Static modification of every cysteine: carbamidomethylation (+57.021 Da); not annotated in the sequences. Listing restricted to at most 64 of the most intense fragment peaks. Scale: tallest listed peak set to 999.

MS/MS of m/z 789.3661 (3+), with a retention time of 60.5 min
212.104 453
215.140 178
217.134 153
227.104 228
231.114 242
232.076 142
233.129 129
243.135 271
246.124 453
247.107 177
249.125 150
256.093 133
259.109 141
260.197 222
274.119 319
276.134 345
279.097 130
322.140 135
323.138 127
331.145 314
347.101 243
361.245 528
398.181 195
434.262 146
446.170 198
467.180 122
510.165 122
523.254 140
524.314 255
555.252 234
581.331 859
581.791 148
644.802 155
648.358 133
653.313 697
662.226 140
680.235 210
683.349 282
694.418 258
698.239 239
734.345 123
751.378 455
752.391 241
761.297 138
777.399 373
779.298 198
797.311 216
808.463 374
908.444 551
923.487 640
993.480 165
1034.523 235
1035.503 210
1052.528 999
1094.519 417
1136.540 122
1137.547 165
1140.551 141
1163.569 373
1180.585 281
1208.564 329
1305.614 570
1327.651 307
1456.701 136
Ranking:
1) STYDCAVLEFQEDNLGYTLK: 0.99
Modifications: only the fixed ones | Formula: C104H156N24O37S | Precursor error: -0.8 ppm | Backbone bonds with an ion: 14 of 19 | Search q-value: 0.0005 | Protein match: Insecticyanin-A-like (LOC113522219, A0ABM3MZ02) | Protein positions: 53-72 | Protein's organism: Galleria mellonella
Fragment ions: 260.197: y2, 361.245: y3, 524.314: y4, 581.331: y5, 694.418: y6, 808.463: y7, 923.487: y8, 1052.528: y9, 1180.585: y10, 1327.651: y11, 1456.701: y12, 467.180: b4, 698.239: b6, 797.311: b7, 1034.523: y9-H2O, 1035.503: y9-NH3, 1163.569: y10-NH3, 581.791: y10-H2O(2+), 680.235: b6-H2O, 779.298: b7-H2O, 322.140: internal-GYT, 331.145: internal-CAV, 347.101: internal-DCA, 446.170: internal-DCAV, 510.165: internal-YDCA

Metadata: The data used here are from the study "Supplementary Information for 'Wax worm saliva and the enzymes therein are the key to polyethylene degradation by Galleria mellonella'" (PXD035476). The sample is from Galleria mellonella. Saliva diluted in Tris-Cl/NaCl/DTT/glycerol buffer; tryptic peptides separated on Easy-nLC 1000 with PepMap C18 (15 cm), 60 min gradient; Q Exactive HF, data-dependent top-15 HCD, positive mode; Sequest/Proteome Discoverer search. Recorded for this sample: material: saliva; time: larva; medium: beeswax. The sample was digested using trypsin. Instrument = Q Exactive HF.